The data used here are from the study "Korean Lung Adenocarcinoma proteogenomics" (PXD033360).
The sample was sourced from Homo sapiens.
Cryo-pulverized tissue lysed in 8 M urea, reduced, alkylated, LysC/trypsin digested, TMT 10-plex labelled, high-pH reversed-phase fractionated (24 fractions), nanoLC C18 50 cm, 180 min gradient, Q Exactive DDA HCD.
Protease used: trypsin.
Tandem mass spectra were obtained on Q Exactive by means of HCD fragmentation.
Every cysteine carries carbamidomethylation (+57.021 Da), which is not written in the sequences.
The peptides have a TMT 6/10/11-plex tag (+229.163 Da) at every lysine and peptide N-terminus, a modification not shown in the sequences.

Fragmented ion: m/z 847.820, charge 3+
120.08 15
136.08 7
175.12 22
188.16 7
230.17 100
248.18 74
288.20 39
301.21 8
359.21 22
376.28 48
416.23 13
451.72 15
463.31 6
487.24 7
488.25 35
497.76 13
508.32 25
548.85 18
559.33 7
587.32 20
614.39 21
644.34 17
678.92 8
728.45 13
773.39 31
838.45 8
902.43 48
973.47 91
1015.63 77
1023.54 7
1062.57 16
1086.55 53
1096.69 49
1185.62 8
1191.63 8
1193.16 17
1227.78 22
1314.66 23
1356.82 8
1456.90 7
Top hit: EEVGEEAIVELVE(-h2o)NGKK, 0.85
Calculated monoisotopic mass: 2540.4306 Da
From protein: Myosin-9 (MYH9, P35579)
Organism: Homo sapiens
Observed mass: 2540.438 Da
Fragment ions: 376.28 -> y1, 1015.63 -> y5, 508.32 -> y5^2, 1227.78 -> y7, 614.39 -> y7^2, 1356.82 -> y8, 678.92 -> y8^2, 728.45 -> y9^2, 359.21 -> b1, 488.25 -> b2, 587.32 -> b3, 644.34 -> b4, 773.39 -> b5, 902.43 -> b6, 973.47 -> b7, 1086.55 -> b8, 1185.62 -> b9, 1314.66 -> b10, 1096.69 -> y6-H2O, 548.85 -> y6-H2O^2, 559.33 -> a3, 230.17 -> intact tag